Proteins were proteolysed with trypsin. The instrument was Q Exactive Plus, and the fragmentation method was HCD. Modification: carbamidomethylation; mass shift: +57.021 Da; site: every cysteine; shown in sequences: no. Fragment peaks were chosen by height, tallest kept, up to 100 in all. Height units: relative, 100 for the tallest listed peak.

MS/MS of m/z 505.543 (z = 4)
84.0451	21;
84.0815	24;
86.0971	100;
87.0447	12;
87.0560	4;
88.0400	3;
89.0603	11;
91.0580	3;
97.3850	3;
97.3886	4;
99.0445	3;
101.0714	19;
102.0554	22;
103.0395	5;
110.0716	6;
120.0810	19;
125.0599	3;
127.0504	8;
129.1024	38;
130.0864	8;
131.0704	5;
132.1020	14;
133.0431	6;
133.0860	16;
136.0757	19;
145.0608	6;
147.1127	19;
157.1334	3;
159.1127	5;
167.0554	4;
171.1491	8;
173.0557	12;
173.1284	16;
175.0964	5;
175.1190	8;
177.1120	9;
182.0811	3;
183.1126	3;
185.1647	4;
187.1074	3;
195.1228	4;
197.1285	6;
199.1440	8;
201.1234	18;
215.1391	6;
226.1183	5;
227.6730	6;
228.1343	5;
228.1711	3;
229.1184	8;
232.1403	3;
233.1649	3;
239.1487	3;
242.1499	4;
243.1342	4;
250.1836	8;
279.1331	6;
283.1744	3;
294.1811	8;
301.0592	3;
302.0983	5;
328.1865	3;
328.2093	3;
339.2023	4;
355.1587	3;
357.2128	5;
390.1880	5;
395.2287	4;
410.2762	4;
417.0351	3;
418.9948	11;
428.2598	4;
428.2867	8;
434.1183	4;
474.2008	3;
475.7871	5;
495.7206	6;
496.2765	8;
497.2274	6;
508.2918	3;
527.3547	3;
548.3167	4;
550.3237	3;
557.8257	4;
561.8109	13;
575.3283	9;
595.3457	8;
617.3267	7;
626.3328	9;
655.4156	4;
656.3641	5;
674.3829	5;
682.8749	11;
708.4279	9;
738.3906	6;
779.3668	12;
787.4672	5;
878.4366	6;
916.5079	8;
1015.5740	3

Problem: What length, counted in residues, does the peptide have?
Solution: 18 amino acid residues.

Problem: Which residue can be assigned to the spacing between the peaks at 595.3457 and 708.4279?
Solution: The step is 113.0822; leucine or isoleucine (L/I) has residue mass 113.0841 and matches it.

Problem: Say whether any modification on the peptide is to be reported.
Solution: Modifications to report: none.

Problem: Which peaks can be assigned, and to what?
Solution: 147.1127 [y1]; 294.1811 [y2]; 395.2287 [y3]; 496.2765 [y4]; 595.3457 [y5]; 708.4279 [y6]; 475.7871 [y8++]; 561.8109 [y10++]; 626.3328 [y11++]; 682.8749 [y12++]; 228.1711 [b2]; 428.2867 [b4]; 527.3547 [b5]; 655.4156 [b6]; 328.2093 [b6++]; 656.3641 [b12++]; 129.1024 [y1-H2O]; 130.0864 [y1-NH3]; 617.3267 [y11-H2O++]; 738.3906 [y13-NH3++]; 410.2762 [b4-H2O]; 302.0983 [int(EGD)]; 84.0451 [E-H2O immonium]; 84.0815 [K-NH3 immonium]; 86.0971 [L/I immonium]; 87.0560 [N immonium]; 88.0400 [D immonium]; 101.0714 [Q immonium]; 102.0554 [E immonium]; 120.0810 [F immonium]

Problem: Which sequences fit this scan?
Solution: VKTVVQLEGDNKLVTTFK [very high, 99%]

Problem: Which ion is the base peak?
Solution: The ion at m/z 86.0971 is L/I immonium, corresponding to the immonium ion of leucine or isoleucine.

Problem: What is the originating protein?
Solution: Fatty acid-binding protein, liver (FABP1, P07148), residues 79 to 96 (not unique: other genes encoding it, 1).

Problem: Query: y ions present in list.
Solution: y1, y2, y3, y4, y5, y6, y8, y10, y11 and y12.